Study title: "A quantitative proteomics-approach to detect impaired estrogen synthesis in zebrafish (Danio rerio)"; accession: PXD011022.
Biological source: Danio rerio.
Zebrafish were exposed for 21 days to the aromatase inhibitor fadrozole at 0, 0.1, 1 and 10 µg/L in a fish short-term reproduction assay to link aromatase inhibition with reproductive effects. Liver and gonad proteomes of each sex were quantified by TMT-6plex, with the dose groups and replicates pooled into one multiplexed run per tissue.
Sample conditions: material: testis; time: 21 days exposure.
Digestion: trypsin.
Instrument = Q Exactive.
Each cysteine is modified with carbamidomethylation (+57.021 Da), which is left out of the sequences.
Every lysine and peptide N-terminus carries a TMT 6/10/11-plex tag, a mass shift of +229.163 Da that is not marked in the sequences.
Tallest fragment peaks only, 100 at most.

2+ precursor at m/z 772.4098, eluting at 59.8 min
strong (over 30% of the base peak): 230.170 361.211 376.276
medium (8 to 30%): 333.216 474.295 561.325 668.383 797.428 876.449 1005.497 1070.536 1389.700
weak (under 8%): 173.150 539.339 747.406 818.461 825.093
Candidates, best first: {"MISWEEYK": "99%"}
PTMs: only the fixed ones
Molecular formula: C66[13C]8H112N12[15N]2O19S
Theoretical neutral mass: 1542.8158 Da
Mass error: -7.0 ppm
Bonds covered: 7 of 7
Source protein: Calumenin-A (calua, Q6IQP3)
Position in protein: 123-130
Species: Danio rerio
Measured neutral mass: 1542.805 Da
Peaks accounted for:
ion	m/z
whole tag	230.17
a1	333.22
b1	361.21
y1	376.28
b2	474.30
y2	539.34
b3	561.33
y3	668.38
b4	747.41
y4	797.43
b5	876.45
b6	1005.50
y6	1070.54